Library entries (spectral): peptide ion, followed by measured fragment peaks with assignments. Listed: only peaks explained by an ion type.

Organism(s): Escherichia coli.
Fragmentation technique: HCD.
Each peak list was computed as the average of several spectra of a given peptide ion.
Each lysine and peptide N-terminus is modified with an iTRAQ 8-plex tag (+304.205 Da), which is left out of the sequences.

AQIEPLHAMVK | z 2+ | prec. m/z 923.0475
110.072	63	imm H
209.105	11	int(HA)
305.211	30	cleaved tag
348.206	7	int(PLH)
348.255	11	a1+
376.249	100	b1+
419.243	10	int(PLHA)
451.318	68	y1+
476.313	17	a2+
504.308	92	b2+
547.321	33	b7++
550.284	8	int(PLHAM)
550.388	22	y2+
582.840	38	b8++
589.396	16	a3+
617.394	45	b3+
648.357	12	b9++
681.430	23	y3+
718.443	14	a4+
746.437	84	b4+
752.466	26	y4+
843.488	11	b5+
889.526	21	y5+
928.578	9	a6+
956.575	35	b6+
1065.643	8	a7+
1093.633	24	b7+
1099.666	41	y7+
1164.675	14	b8+
1228.711	11	y8+
1295.714	16	b9+
1341.785	10	y9+
1394.777	9	b10+
1452.818	7	y10-NH3+
ID confidence: high

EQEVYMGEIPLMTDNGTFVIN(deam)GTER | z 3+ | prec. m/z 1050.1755
102.056	14	imm E
104.053	27	imm M
136.076	39	imm Y
175.120	28	y1+
183.150	37	int(IP-CO)
187.072	14	int(GE)
189.069	6	int(MG)
211.144	45	int(IP)
305.209	6	cleaved tag
318.114	10	int(MGE)
342.185	10	int(PLM)
352.134	6	int(YMG)
394.179	6	int(VYM)
434.253	23	b1+
462.232	100	y4+
558.261	9	int(PLMTD)
559.251	6	y5-H2O+
560.234	9	y5-NH3+
562.313	12	b2+
577.260	62	y5+
690.346	32	y6+
691.355	47	b3+
762.424	9	a4+
789.417	17	y7+
790.424	61	b4+
936.479	15	y8+
953.489	48	b5+
1037.524	6	y9+
1084.524	17	b6+
1094.555	13	y10+
1141.552	21	b7+
1208.594	12	y11+
1242.605	10	a8+
1243.588	6	a8+ 13C
1270.595	68	b8+
1323.623	10	y12+
1383.680	31	b9+
1424.676	14	y13+
1555.712	9	y14+
1765.843	19	y16+
ID confidence: high

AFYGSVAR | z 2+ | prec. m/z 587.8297
136.077	46	imm Y
158.094	26	y1-NH3+
175.120	100	y1+
229.131	26	y2-NH3+
246.158	10	y2+
305.211	28	cleaved tag
308.127	9	int(YGS)
376.249	68	b1+
489.281	22	y5+
495.326	9	a2+
523.321	27	b2+
652.345	24	y6+
743.406	10	b4+
799.415	42	y7+
812.426	10	b5-H2O+
830.438	15	b5+
ID confidence: high

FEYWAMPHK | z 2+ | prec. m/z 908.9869
110.073	54	imm H
136.077	24	imm Y
305.212	40	cleaved tag
424.286	22	a1+
451.320	100	y1+
553.330	15	a2+
581.325	31	b2+
588.380	24	y2+
685.433	85	y3+
716.393	12	a3+
744.393	34	b3+
902.475	12	a4+
930.468	26	b4+
1001.508	44	b5+
1132.539	19	b6+
ID confidence: high

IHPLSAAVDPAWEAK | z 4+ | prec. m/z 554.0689
102.056	8	imm E
110.072	13	imm H
141.103	12	int(PA-CO)
159.092	100	imm W
169.098	6	int(PA)
213.088	5	int(DP)
278.181	7	b2++
305.210	12	cleaved tag
383.250	12	b4++
417.761	9	b5-H2O++
418.299	15	b1+
426.767	9	b5++
451.317	56	y1+
453.279	18	b6-H2O++
462.286	16	b6++
497.804	32	b7++
522.355	27	y2+
527.364	6	a2+
547.340	5	b8++
604.852	35	b9++
633.389	4	y3-H2O+
651.398	10	y3+
1208.699	8	b9+
ID confidence: high